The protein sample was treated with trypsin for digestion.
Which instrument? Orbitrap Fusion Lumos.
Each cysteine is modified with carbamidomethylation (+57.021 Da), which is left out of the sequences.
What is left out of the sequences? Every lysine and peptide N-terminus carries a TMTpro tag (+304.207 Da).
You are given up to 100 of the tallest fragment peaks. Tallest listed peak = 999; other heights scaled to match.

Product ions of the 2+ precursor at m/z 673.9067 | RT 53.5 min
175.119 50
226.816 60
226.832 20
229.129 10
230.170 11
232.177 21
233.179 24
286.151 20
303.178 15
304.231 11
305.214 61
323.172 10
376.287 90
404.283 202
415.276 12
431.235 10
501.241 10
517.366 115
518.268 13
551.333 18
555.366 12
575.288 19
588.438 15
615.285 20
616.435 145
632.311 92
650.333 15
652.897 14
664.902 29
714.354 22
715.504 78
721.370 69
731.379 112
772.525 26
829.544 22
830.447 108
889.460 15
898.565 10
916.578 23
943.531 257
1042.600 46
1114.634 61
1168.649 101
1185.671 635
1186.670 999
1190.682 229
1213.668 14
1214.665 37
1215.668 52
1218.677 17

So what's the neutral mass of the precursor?
The expression (m/z − 1.00728) × 2 evaluates to 1345.799 Da.

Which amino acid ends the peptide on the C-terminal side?
Arginine (R).

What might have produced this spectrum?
{"VLVVGGSQGAR": "99%"}

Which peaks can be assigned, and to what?
175.119 [y1]; 303.178 [y3]; 431.235 [y4]; 518.268 [y5]; 575.288 [y6]; 632.311 [y7]; 731.379 [y8]; 830.447 [y9]; 943.531 [y10]; 404.283 [b1]; 517.366 [b2]; 616.435 [b3]; 715.504 [b4]; 772.525 [b5]; 829.544 [b6]; 916.578 [b7]; 229.129 [y2-NH3]; 286.151 [y3-NH3]; 501.241 [y5-NH3]; 615.285 [y7-NH3]; 714.354 [y8-NH3]; 898.565 [b7-H2O]; 376.287 [a1]; 588.438 [a3]; 664.902 [precursor-H2O++]; 305.214 [tag ion]

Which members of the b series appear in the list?
b1, b2, b3, b4, b5, b6 and b7.

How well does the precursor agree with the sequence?
The calculated value is m/z 673.9074, and the resulting error is -1.0 ppm.

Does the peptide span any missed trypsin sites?
Zero.

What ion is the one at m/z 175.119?
Identity of m/z 175.119: y1 - the last residue (R), charge 1+.